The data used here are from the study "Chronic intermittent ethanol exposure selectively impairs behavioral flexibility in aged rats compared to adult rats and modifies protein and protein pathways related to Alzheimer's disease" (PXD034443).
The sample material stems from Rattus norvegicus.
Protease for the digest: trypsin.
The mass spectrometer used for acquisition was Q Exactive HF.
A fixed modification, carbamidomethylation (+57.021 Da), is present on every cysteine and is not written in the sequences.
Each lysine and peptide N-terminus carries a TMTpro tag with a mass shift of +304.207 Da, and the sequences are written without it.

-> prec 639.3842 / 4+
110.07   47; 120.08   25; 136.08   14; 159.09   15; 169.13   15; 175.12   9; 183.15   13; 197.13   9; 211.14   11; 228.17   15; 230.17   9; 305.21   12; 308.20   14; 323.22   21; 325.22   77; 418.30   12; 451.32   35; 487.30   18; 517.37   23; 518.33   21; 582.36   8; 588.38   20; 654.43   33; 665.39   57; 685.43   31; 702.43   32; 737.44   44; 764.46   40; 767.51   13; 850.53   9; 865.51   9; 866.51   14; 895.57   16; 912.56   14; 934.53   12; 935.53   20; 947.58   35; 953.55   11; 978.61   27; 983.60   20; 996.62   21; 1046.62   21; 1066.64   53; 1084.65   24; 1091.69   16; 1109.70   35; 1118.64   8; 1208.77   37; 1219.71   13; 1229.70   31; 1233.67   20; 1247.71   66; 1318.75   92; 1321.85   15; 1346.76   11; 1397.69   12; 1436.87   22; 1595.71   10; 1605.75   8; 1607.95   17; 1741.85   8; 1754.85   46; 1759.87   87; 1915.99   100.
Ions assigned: 110.07: imm H, 175.12: y1, 305.21: whole tag, 418.30: b1, 487.30: y4, 517.37: b2, 654.43: b3, 737.44: y6, 767.51: b4, 850.53: y7, 895.57: b5, 947.58: y8, 978.61: b6-H2O, 996.62: b6, 1091.69: b7-H2O, 1109.70: b7, 1118.64: y10, 1208.77: b8, 1233.67: y11, 1321.85: b9, 1346.76: y12, 1436.87: b10, 1607.95: b12
Proposed peptide: LVHLQTLVLN[+0.9840]GNPLLHAQLR
P(correct): 98%
Lower-ranked matches: -
Modified residues: deamidation on N10
Explained intensity: 30%
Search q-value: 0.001
Source protein: Protein flightless-1 homolog (Flii, Q5RKI5)
Position in protein: 173-192